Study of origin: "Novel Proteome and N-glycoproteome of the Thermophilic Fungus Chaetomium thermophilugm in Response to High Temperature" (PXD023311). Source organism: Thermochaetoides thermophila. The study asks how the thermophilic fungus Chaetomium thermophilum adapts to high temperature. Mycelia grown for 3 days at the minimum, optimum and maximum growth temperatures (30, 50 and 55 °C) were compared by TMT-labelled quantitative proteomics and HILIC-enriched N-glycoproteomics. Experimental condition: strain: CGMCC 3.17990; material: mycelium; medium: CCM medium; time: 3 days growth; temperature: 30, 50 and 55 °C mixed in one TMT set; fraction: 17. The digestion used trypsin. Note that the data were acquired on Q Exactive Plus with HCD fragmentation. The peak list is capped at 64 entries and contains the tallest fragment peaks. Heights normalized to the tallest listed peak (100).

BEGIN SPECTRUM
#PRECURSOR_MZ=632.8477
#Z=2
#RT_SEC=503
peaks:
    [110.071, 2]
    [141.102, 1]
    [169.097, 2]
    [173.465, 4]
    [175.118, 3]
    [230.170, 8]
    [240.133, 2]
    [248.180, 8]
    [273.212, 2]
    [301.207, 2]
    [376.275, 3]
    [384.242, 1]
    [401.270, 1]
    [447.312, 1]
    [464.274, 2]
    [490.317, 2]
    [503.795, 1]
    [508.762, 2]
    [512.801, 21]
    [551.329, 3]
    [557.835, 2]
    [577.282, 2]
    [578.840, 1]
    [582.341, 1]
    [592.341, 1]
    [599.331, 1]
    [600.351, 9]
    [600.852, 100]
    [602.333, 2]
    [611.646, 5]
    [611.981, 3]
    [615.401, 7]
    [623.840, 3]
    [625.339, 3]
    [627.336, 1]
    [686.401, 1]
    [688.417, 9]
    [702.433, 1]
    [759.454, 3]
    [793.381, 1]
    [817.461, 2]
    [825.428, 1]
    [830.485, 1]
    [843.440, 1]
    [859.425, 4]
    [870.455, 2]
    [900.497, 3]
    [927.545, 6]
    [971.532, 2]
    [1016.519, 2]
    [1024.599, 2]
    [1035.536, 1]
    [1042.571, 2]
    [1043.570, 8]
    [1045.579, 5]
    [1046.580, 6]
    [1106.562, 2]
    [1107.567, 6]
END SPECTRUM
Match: (+229.16)-AM(+15.99)EPTNK(+229.16) (prob. 0.90)
Molecular formula: C48[13C]8H95N11[15N]2O17S
Theoretical neutral mass: 1263.6899 Da
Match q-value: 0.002
Protein match: Vacuolar protein sorting-associated protein 1 (CTHT_0061810, G0SFF0)
Organism: Chaetomium thermophilum
Precursor neutral mass: 1263.681 Da
Peak annotations: {"whole tag": 230.170, "a1": 273.212, "b1": 301.207, "y1": 376.275, "b2-64": 384.242, "y2": 490.317, "b3": 577.282, "prec-64^2": 600.852, "prec-18^2": 623.840, "y4": 688.417, "y5": 817.461, "b6-64": 825.428, "y6-64": 900.497}